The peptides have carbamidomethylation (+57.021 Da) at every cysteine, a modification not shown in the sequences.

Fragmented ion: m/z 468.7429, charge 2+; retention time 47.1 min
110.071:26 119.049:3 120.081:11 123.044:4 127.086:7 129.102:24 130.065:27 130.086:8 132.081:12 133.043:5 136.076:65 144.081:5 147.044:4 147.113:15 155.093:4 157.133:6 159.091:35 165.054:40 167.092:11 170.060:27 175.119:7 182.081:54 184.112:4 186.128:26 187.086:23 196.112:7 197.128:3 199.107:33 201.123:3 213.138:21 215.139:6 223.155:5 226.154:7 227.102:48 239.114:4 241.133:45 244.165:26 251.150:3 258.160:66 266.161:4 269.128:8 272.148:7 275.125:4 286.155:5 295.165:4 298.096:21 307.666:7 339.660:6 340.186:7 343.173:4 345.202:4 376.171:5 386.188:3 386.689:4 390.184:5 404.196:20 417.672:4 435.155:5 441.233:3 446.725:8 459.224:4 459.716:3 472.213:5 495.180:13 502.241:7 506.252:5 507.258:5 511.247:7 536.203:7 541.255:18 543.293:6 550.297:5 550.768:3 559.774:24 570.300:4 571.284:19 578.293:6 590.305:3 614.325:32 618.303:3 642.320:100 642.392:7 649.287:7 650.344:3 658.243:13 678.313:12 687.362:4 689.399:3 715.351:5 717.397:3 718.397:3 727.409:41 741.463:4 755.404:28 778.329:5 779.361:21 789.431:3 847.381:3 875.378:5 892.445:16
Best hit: ADREVAIY
Reliability: 95%
Explained intensity: 26%
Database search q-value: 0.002
Neutral mass: 935.471 Da
Cleavage: one end was not made by the enzyme
Stretches of unproven order: A1-R3
What each peak is:
mz,ion
182.081,y1
295.165,y2
343.173,b3
472.213,b4
571.284,b5
642.320,b6
755.404,b7
614.325,a6
727.409,a7
136.076,immonium Y

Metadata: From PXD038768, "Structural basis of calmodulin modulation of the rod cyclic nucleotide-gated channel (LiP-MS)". The sample was prepared from Bos taurus. Rod outer segments in LiP buffer, calmodulin titration, 5 min proteinase K or water, boiled, deoxycholate, TCEP/iodoacetamide, trypsin/Lys-C, C18 cleanup; Easy-nLC 1200 C18 120 min gradient, Orbitrap Exploris 480, 41-window DIA; pooled DDA for library. Recorded for this sample: material: rod outer segment membranes. The protease used was trypsin. The peptide ions were fragmented by HCD; the mass spectrometer was Orbitrap Exploris 480.